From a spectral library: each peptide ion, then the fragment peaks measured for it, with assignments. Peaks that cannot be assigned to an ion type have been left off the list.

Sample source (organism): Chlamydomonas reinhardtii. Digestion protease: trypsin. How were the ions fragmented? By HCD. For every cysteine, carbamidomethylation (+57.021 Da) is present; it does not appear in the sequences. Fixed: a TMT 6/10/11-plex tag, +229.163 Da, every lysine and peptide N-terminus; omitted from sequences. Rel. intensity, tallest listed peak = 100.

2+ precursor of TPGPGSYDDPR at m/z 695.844
272.171[100.0] <y2>
175.119[20.5] <y1>
331.217[12.2] <b1>
230.170[11.8] <intact tag>
1119.513[11.0] <b9>
255.144[8.3] <y2-NH3>
303.222[7.0] <a1>
635.229[4.8] <internal-PGSYDD>
254.160[3.9] <y2-H2O>
485.291[3.2] <b3>
1004.486[2.3] <b8>
158.092[2.1] <y1-NH3>
1060.466[2.0] <y10>
520.202[1.9] <internal-PGSYD>
112.087[1.5] <Imm-R-NH3>
309.155[1.4] <internal-PGPG>
155.081[1.4] <internal-PG>
1101.500[1.2] <b9-H2O>
726.397[1.1] <b6>
Est. probability: 0.99

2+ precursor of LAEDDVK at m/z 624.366
230.169[100.0] <intact tag>
773.385[44.9] <b5>
475.342[44.8] <y2>
376.274[41.3] <y1>
343.253[25.5] <b1>
658.359[25.2] <b4>
905.476[23.8] <y6>
590.369[22.4] <y3>
315.258[19.6] <a1>
Est. probability: 0.98

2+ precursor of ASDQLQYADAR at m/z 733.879
246.155[100.0] <y2>
503.265[32.4] <b3>
631.323[29.1] <b4>
230.169[28.9] <intact tag>
175.118[26.5] <y1>
872.465[20.0] <b6>
964.482[17.5] <y8>
1221.590[17.2] <b9>
744.407[14.1] <b5>
301.206[10.1] <b1>
158.092[9.0] <y1-NH3>
136.075[8.9] <Imm-Y>
1166.539[7.8] <y10>
273.211[7.7] <a1>
229.129[7.4] <y2-NH3>
716.413[5.8] <a5>
1035.529[5.6] <b7>
388.239[5.0] <b2>
947.457[4.6] <y8-NH3>
836.424[4.0] <y7>
844.470[3.9] <a6>
112.087[3.8] <Imm-R-NH3>
1079.507[3.7] <y9>
603.327[3.6] <a4>
723.339[3.1] <y6>
946.476[3.0] <y8-H2O>
Est. probability: 0.99

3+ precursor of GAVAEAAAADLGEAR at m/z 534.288
657.374[100.0] <b5>
545.302[44.5] <y5>
528.332[44.4] <b4>
728.411[44.1] <b6>
457.295[34.7] <b3>
175.118[33.5] <y1>
246.155[27.0] <y2>
660.328[26.5] <y6>
432.218[24.4] <y4>
230.169[24.2] <intact tag>
731.365[22.5] <y7>
802.401[22.4] <y8>
358.227[12.6] <b2>
143.081[12.1] <internal-AA>
799.448[11.6] <b7>
115.086[11.2] <internal-AA-CO>
258.107[11.2] <internal-AAD>
201.086[10.2] <internal-AE>
158.092[9.6] <y1-NH3>
629.380[9.4] <a5>
873.438[8.6] <y9>
429.300[8.2] <a3>
187.071[7.6] <internal-AD>
229.129[7.0] <y2-NH3>
Est. probability: 0.99

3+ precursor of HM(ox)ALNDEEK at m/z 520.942
257.635[100.0] <b2++>
293.154[58.8] <b3++>
376.275[58.7] <y1>
367.228[51.1] <b1>
230.170[42.4] <intact tag>
505.317[35.8] <y2>
585.301[25.4] <b3>
634.356[17.2] <y3>
863.430[16.8] <y5>
514.263[16.2] <b2>
450.265[13.0] <b2-CH4SO>
749.385[12.7] <y4>
487.306[11.4] <y2-H2O>
616.350[9.2] <y3-H2O>
557.305[9.1] <a3>
339.233[8.3] <a1>
184.118[8.1] <b1++>
846.402[7.5] <y5-NH3>
464.231[5.6] <b6++>
110.071[5.1] <Imm-H>
698.385[4.9] <b4>
230.077[4.8] <internal-ND>
Est. probability: 0.99